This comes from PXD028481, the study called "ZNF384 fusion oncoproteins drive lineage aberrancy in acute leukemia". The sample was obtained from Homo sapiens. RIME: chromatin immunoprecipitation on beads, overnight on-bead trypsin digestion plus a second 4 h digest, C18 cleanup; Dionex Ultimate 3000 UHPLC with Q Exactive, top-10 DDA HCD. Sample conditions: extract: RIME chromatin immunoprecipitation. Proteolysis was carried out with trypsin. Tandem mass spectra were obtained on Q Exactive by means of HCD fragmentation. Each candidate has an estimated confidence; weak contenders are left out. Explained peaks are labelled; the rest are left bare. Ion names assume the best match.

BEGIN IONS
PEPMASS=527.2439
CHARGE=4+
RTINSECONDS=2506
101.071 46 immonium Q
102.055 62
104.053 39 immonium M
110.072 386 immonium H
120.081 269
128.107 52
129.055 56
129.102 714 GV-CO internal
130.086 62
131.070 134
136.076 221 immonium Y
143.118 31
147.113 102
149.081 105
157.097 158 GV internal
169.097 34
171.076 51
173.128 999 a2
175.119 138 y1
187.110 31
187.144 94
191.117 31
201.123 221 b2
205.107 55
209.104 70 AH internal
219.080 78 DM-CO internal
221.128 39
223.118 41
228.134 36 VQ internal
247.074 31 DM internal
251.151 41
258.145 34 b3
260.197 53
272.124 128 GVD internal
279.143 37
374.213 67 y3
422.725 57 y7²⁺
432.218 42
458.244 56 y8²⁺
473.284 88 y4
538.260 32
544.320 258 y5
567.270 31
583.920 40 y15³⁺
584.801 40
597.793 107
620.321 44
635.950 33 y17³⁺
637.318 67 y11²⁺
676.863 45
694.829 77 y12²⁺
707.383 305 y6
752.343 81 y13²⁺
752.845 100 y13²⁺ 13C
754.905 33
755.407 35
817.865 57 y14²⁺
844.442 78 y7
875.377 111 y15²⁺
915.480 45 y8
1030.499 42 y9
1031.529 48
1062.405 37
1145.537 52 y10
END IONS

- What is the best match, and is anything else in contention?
  SLGVDMDDKDDAHYAVQAR - confident

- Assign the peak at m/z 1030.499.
  Ion y9 is the peak at m/z 1030.499: the last 9 residues (DAHYAVQAR), charge 1+.